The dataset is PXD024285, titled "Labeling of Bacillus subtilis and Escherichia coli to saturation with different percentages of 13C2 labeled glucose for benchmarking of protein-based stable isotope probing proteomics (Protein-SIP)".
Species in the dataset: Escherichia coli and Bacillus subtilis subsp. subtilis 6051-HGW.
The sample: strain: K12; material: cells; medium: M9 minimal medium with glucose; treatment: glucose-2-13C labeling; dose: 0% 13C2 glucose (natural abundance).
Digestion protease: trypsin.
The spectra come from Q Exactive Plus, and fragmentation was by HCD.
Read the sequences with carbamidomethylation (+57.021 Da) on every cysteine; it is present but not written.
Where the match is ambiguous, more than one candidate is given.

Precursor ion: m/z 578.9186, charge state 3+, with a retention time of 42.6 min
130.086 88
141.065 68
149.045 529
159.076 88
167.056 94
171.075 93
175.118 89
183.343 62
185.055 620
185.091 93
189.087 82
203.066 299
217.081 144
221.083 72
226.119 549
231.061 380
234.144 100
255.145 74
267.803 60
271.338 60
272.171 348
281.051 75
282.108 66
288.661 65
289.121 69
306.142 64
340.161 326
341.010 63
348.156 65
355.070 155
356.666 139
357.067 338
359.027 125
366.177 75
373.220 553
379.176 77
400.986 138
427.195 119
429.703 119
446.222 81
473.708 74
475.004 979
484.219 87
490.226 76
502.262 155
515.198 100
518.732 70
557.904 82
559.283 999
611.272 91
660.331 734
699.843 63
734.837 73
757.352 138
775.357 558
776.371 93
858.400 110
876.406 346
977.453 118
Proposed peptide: DDPQNSTTTDTGETPR - 99%
Modified residues: none; Formula: C67H107N21O33; Calculated monoisotopic mass: 1733.7340 Da; Intensity explained: 56%; Taxon: Escherichia coli; Observed mass: 1733.734 Da; Residues whose order the peaks leave open: P3-T7
Annotated peaks:
  141.065 internal-TG-H2O
  159.076 internal-TG
  171.075 internal-ST-H2O
  175.118 y1
  189.087 internal-ST
  203.066 a2
  217.081 internal-TD
  226.119 internal-PQ
  231.061 b2
  255.145 y2-NH3
  272.171 y2
  340.161 internal-PQN
  373.220 y3
  379.176 y7-H2O^2
  427.195 internal-PQNS
  429.703 y8-H2O^2
  502.262 y4
  559.283 y5
  660.331 y6
  757.352 y7-H2O
  775.357 y7
  858.400 y8-H2O
  876.406 y8
  977.453 y9